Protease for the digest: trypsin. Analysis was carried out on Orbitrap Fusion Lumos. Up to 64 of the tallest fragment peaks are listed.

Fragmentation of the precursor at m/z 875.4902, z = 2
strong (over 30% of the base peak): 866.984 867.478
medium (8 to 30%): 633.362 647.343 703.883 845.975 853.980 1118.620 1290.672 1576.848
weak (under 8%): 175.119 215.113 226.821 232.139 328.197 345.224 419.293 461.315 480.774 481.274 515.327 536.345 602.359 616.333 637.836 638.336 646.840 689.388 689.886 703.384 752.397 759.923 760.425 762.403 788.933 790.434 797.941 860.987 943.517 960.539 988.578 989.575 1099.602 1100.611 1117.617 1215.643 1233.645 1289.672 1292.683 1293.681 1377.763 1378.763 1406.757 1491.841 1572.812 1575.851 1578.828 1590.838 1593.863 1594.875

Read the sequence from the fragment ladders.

Precursor (2+) at m/z 875.4902: neutral mass 1748.966 Da.

Here is the y series, read from the C-terminus and starting from water plus a proton (19.018):
y1 175.119: +156.101 = R
y2 232.139: +57.020 = G
y3 345.224: +113.085 = L/I
y5 515.327: +170.103 = tentatively A + V, or G + L/I, order unknown
y6 602.359: +87.032 = S
y7 689.388: +87.029 = S
y8 790.434: +101.046 = T
y10 988.578: +198.144 = tentatively V + V
y11 1117.617: +129.039 = E
y13 1289.672: +172.055 = tentatively D + G, order unknown
From the last y ion to the intact peptide (MH+): 460.30 = R with the terminal +304.21

b ladder, read from the N-terminal end, beginning with a proton (1.007):
b1 461.315: +460.308 = R with the terminal +304.21
b3 633.362: +172.047 = tentatively D + G, order unknown
b4 762.403: +129.041 = E
b6 960.539: +198.136 = tentatively V + V
b(n) 1292.683: +332.144 = an unresolved gap

b 1292.683 plus y 515.327 differs from the neutral mass plus two protons by 57.03 = G
b 1292.683 plus y 345.224 differs from the neutral mass plus two protons by 113.07 = L/I

Reading, N- to C-terminus: (+304.21)-R(172.047 Da)E(198.136 Da)TSSGLLGR (unresolved stretches are given as masses). Read L as L or I.

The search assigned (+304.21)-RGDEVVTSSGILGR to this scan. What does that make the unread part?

172.047: GD, 172.048 by calculation
198.136: VV, 198.137 by calculation
The peptide's calculated mass is 1748.971 Da.

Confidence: secure, 99%
Assigned peaks: 175.119 y1, 215.113 y2-NH3, 232.139 y2, 328.197 y3-NH3, 345.224 y3, 461.315 b1, 515.327 y5, 602.359 y6, 616.333 b3-NH3, 633.362 b3, 637.836 b10-H2O(2+), 646.840 b10(2+), 689.388 y7, 703.384 b11(2+), 759.923 b12(2+), 762.403 b4, 790.434 y8, 866.984 parent-NH3(2+), 943.517 b6-NH3, 960.539 b6, 988.578 y10, 989.575 y10 isotope, 1099.602 y11-H2O, 1117.617 y11, 1289.672 y13, 1292.683 b10, 1575.851 b13